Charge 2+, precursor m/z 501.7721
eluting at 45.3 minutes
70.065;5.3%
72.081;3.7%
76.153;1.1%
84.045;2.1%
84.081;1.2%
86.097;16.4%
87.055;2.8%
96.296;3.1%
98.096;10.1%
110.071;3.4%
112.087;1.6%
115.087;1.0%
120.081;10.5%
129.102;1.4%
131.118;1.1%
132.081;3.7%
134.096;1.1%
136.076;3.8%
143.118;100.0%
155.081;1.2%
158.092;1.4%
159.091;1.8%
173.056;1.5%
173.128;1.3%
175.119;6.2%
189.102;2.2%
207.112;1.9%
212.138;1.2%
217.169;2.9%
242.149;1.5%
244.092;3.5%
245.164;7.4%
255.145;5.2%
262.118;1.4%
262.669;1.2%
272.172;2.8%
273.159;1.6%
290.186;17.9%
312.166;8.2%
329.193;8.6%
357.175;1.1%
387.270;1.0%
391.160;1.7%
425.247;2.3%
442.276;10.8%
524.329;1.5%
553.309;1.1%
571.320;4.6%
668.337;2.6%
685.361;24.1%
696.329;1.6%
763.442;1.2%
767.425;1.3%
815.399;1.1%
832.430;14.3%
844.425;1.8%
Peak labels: y1 175.12, y2 272.17, y3 329.19, y4 442.28, y5 571.32, y6 685.36, y7 832.43, y1-NH3 158.09, y2-NH3 255.15, y3-NH3 312.17, y4-NH3 425.25, y5-H2O 553.31, y6-NH3 668.34, y7-NH3 815.40, a1 143.12, a2 290.19, internal GP 155.08, internal NE 244.09, internal FN 262.12, internal NEL 357.18, internal FNE 391.16, immonium P 70.07, immonium E-H2O 84.05, immonium L/I 86.10, immonium N 87.06, immonium R-NH3 112.09, immonium F 120.08
Putative IDs: {"(+57.02)-LFNELGPR": 0.90}
Modified residues: carbamidomethylation on the N-terminus
Precursor error: +0.2 ppm
Source protein: Large ribosomal subunit protein bL17 (rplQ, P0AG46)
Protein positions: 79-86
Protein's organism: Escherichia coli
Stretches of unproven order: none

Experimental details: Sampled organism(s): Escherichia coli. The peptides come from proteins digested with trypsin. Instrument: Q Exactive; fragmentation: HCD.